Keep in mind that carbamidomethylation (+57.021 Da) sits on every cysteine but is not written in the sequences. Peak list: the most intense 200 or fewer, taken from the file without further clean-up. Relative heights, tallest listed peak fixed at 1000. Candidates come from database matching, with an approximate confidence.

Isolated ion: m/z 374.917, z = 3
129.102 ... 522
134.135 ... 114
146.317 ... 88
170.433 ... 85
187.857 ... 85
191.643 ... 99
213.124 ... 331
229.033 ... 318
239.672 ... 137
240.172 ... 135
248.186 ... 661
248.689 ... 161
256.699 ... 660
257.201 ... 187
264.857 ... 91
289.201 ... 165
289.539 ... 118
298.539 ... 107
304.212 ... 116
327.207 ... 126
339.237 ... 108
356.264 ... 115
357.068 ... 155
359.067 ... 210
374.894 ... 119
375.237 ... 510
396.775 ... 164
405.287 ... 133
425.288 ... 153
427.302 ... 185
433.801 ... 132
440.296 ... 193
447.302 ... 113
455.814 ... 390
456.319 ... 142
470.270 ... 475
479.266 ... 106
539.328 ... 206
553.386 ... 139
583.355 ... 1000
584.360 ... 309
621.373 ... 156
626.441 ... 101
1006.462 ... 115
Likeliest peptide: KKVAIIRTPP
Estimated probability: 99%
Modified residues: none
Chemical formula: C52H95N15O12
Calculated monoisotopic mass: 1121.7285 Da
From protein: Microtubule-associated protein 2 (MAP2, P11137)
Species: Homo sapiens
Order not shown by the fragments: none
Labelled peaks: {"213.124": "y2", "470.270": "y4", "583.355": "y5", "129.102": "b2++", "356.264": "b3", "427.302": "b4", "405.287": "b7++", "455.814": "b8++", "339.237": "b3-NH3", "396.775": "b7-NH3++", "447.302": "b8-NH3++", "456.319": "b8++ iso1", "584.360": "y5 iso1"}

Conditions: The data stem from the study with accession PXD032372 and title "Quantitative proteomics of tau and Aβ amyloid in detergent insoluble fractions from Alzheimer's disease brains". The sample was taken from Homo sapiens. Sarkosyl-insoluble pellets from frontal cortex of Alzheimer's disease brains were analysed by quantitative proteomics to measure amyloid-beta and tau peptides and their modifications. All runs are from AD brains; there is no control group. Digestion protease: Lys-N. Acquisition details: instrument Orbitrap Eclipse, fragmentation HCD.